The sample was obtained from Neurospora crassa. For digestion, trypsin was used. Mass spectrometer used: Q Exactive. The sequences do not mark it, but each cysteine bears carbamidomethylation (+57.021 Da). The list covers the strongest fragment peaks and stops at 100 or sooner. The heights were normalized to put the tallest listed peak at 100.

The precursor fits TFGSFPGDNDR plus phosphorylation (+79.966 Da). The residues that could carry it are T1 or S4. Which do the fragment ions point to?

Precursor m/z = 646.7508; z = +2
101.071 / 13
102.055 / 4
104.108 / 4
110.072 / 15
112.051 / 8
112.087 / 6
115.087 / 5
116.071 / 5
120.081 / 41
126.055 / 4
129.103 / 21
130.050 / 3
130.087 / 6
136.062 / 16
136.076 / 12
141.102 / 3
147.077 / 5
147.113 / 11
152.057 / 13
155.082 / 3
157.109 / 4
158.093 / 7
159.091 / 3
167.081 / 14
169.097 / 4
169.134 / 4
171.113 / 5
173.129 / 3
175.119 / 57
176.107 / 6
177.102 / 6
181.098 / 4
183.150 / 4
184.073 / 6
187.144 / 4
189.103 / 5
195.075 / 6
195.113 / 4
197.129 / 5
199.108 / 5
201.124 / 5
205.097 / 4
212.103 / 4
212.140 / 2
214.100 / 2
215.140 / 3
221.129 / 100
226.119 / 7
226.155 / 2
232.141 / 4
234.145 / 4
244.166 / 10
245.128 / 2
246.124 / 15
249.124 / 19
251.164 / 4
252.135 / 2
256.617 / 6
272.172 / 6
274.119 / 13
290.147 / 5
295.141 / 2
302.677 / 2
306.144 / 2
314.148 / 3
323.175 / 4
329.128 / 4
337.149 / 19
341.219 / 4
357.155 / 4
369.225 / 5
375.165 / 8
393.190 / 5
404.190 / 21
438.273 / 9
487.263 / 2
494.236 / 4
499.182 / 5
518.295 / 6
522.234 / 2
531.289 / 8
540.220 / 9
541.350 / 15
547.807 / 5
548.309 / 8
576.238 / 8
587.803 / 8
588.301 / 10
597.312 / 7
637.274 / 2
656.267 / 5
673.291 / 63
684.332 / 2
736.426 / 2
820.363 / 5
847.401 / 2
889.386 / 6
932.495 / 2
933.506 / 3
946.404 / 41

The residue carrying it is S4: TFGS[Phospho]FPGDNDR. Looking at b2 at 249.124 and b3 at 306.144, the match is with S4, not with T1.

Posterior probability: 0.99
Matched peaks: 175.119 [y1], 290.147 [y2], 404.190 [y3], 576.238 [y5], 673.291 [y6], 337.149 [y6(2+)], 820.363 [y7], 249.124 [b2], 306.144 [b3], 157.109 [y1-H2O], 158.093 [y1-NH3], 656.267 [y6-NH3], 889.386 [y8-H3PO4], 946.404 [y9-H3PO4], 375.165 [b4-H3PO4], 522.234 [b5-H3PO4], 221.129 [a2], 155.082 [int. PG], 177.102 [int. FG-CO], 205.097 [int. FG], 245.128 [int. FP], 499.182 [int. PGDND], 112.087 [imm. R-NH3], 120.081 [imm. F]